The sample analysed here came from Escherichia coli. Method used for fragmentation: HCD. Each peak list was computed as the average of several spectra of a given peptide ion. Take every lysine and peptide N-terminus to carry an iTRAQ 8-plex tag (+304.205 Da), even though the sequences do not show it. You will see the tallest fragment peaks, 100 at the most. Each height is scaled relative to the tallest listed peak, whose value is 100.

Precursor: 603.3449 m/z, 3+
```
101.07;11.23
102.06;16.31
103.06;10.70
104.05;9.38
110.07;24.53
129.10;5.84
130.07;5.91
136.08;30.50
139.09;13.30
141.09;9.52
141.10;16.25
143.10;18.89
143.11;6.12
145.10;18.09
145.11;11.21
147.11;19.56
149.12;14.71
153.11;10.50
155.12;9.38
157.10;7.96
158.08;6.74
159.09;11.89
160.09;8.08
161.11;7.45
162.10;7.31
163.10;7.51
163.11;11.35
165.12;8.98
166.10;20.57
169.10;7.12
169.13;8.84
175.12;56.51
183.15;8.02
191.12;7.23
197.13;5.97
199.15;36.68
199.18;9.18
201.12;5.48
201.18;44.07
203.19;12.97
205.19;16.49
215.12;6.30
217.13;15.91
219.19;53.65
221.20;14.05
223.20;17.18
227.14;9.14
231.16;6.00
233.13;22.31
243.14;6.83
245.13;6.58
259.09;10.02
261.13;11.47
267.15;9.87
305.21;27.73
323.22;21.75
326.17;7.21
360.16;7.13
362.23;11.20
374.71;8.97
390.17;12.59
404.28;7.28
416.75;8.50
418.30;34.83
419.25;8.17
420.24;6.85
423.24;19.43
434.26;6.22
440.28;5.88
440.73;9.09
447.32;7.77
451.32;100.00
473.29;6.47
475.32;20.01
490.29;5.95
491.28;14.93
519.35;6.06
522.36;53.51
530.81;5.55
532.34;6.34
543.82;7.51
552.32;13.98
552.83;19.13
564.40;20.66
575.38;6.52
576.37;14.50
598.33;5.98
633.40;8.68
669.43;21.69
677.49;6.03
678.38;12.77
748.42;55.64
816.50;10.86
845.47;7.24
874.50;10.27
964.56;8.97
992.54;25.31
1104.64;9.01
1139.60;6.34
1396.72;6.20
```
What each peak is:
m/z 451.32: y(1) +K
m/z 522.36: y(2) +A
m/z 669.43: y(3) +F
m/z 816.50: y(4) +F
m/z 530.81: y(6)++ +PF
m/z 418.30: b(1) +L
m/z 519.35: b(2) +T
m/z 633.40: b(3) +N
m/z 748.42: b(4) +D
m/z 845.47: b(5) +P
m/z 992.54: b(6) +F
m/z 1139.60: b(7) +F
m/z 964.56: a(6)
m/z 360.16: int DPF
m/z 305.21: cleaved tag
First choice: LTNDPFFFAK
ID confidence: near certain
Other candidates: none in contention
Formula: C73[13C]14H130N18[15N]2O21
Theoretical neutral mass: 1807.0130 Da
Bonds covered: 9 of 9
Organism: Escherichia coli
Order not fixed by the main ion series: none